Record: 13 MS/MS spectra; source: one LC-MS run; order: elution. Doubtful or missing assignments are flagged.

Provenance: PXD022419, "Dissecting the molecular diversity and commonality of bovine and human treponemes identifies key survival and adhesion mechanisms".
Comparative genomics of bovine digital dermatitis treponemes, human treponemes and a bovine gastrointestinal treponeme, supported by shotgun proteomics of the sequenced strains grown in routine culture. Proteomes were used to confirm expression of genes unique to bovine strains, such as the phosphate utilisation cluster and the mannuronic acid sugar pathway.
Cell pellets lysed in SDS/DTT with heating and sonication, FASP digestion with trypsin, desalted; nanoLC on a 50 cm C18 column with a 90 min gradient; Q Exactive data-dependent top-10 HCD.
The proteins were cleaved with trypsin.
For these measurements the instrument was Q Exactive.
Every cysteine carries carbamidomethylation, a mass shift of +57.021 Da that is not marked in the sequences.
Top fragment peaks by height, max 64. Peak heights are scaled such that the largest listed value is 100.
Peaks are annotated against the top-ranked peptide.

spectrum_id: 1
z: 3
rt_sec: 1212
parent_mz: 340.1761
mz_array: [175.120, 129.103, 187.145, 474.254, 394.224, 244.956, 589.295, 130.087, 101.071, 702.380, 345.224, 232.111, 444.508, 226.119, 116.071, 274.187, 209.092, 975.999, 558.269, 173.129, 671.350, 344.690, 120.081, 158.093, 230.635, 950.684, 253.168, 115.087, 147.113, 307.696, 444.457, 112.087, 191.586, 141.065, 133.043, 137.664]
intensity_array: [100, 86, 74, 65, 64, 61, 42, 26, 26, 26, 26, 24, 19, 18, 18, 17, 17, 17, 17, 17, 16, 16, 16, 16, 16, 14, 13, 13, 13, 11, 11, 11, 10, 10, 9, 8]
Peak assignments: none made
ID: unassigned

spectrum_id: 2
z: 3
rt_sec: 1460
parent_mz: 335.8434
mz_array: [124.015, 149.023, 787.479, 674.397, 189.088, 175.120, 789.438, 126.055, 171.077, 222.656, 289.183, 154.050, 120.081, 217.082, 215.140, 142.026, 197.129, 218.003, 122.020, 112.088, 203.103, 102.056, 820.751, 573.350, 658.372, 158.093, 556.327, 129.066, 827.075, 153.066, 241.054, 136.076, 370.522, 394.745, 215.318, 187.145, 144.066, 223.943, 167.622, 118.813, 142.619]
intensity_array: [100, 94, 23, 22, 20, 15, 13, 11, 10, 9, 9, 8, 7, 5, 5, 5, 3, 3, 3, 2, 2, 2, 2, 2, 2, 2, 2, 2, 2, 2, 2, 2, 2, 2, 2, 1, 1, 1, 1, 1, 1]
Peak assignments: y1 +R = 175.120; y4++ +FVR = 289.183; y6 +PD = 789.438; b2 +TD = 217.082; y1-NH3 = 158.093; a2 = 189.088; imm R-NH3 = 112.088; imm F = 120.081
ID: TDPDFVRR, 40%; or something unlisted, 60%

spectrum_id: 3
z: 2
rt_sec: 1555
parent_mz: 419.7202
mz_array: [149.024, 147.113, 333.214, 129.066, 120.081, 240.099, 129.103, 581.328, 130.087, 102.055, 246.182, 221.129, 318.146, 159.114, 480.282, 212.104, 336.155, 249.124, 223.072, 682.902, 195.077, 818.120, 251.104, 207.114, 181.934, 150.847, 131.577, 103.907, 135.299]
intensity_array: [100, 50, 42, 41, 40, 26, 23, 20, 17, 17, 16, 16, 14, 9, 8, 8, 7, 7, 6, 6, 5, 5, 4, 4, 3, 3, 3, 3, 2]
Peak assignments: y1 +K = 147.113; y2 +V = 246.182; y3 +S = 333.214; y4 +F = 480.282; y5 +T = 581.328; y1-H2O = 129.103; y1-NH3 = 130.087; b2-H2O = 240.099; a1 = 102.055; internal TF-CO = 221.129; internal TF = 249.124; internal TFS-H2O = 318.146; internal TFS = 336.155; imm F = 120.081
ID: EQTFSVK, 95%
Bonds covered: 5 of 6 | Protein match: Peptidase Do (HMPREF9195_00535, A0AA87NSB3) | Residues: 388-394 | Order not shown by the fragments: E1-Q2

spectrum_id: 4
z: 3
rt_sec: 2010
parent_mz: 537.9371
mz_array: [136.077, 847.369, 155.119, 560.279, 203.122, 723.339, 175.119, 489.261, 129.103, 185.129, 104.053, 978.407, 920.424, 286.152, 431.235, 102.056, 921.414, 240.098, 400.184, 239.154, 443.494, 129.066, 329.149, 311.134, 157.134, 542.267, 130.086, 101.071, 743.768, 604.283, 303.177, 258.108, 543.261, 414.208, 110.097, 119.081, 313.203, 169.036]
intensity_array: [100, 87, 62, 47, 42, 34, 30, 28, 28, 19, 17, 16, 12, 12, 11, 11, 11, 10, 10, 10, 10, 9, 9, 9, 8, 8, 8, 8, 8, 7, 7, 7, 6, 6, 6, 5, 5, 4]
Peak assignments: none made
ID: unassigned

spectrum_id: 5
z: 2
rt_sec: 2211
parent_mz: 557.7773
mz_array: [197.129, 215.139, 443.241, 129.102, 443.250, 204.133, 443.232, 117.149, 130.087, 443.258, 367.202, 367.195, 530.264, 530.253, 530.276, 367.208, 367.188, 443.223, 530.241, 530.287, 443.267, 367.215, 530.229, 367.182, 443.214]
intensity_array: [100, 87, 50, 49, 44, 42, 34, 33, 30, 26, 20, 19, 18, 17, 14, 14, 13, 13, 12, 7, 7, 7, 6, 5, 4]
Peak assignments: y2 +GK = 204.133; y3 +Y = 367.195; y4 +Y = 530.264; y1-H2O = 129.102; y1-NH3 = 130.087; a2 = 215.139
ID: EIDGAVYYGK, 75%; or something unlisted, 25%

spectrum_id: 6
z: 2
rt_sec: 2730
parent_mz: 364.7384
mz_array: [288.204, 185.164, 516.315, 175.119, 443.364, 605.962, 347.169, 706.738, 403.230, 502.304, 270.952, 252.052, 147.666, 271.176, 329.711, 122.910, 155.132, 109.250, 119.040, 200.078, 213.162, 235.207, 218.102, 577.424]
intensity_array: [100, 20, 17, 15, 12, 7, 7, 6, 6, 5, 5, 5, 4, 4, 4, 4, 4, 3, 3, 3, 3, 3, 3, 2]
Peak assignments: none made
ID: unassigned

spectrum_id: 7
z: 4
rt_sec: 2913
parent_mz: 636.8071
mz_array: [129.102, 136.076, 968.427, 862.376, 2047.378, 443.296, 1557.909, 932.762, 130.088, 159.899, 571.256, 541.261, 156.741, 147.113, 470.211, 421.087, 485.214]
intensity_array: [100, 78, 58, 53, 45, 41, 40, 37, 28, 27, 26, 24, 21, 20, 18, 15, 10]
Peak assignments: none made
ID: unidentified

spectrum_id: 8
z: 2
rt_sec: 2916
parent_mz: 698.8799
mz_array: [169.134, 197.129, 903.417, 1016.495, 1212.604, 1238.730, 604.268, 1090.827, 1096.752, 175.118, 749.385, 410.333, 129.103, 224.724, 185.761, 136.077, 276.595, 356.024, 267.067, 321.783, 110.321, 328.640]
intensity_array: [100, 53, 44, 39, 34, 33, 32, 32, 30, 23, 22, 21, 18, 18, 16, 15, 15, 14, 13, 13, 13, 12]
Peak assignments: y1 +R = 175.118; y6 = 604.268; y9 +ALD = 903.417; y10 +I = 1016.495; y12 +PV = 1212.604
ID: IAPVIALDEGGEGR, 90%
Bonds covered: 5 of 13 | Protein match: Uncharacterized protein (HMPREF9195_02108, A0AA87NQF4) | Residues: 324-337 | Order not shown by the fragments: I1-A2, P3-V4, A6-D8, E9-G13

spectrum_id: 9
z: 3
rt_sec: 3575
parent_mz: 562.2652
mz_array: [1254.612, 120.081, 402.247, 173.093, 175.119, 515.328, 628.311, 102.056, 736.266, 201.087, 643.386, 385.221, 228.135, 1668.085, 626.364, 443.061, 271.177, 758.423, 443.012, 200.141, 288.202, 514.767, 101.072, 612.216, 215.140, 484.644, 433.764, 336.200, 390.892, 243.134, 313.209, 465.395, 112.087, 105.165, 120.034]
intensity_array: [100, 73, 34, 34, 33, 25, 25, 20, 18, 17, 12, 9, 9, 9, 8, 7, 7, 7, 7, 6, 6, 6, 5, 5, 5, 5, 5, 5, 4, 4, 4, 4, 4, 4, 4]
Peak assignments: y1 +R = 175.119; y2 +L = 288.202; y2-NH3 = 271.177; y3-H2O = 385.221; imm E = 102.056; imm R-NH3 = 112.087; imm F = 120.081
ID: TTEEIAETMEFDLR, 60%; or something unlisted, 40%

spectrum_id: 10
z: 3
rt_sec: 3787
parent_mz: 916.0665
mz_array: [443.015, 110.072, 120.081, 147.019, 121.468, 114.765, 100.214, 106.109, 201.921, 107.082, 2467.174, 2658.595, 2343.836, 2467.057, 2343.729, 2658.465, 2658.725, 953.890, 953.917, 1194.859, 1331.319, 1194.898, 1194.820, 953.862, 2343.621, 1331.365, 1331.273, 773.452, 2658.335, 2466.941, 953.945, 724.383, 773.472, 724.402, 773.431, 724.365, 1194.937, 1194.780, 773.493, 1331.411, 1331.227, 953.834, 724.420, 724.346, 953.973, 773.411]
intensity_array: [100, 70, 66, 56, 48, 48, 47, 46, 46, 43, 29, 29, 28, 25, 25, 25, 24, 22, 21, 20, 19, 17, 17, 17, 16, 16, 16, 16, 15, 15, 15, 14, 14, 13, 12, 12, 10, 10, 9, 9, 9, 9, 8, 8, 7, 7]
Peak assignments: none made
ID: unknown

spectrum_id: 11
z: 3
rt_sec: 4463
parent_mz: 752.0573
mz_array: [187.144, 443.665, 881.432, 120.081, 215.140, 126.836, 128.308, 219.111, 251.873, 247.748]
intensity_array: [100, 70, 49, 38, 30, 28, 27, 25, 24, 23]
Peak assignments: none made
ID: no peptide assigned

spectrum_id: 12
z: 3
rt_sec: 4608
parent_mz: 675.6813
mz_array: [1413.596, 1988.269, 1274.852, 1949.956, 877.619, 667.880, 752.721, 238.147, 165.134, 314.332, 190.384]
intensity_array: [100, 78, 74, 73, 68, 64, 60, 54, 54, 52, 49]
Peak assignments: none made
ID: none found

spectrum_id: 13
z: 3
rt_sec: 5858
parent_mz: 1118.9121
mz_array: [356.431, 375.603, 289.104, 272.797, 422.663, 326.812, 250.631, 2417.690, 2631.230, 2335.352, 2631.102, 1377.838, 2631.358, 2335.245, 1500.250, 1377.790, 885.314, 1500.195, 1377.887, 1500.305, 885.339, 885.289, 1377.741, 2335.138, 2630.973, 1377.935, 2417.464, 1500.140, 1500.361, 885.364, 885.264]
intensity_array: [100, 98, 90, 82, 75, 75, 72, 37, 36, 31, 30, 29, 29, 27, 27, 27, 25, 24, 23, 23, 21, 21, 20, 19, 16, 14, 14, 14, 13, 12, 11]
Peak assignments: none made
ID: unidentified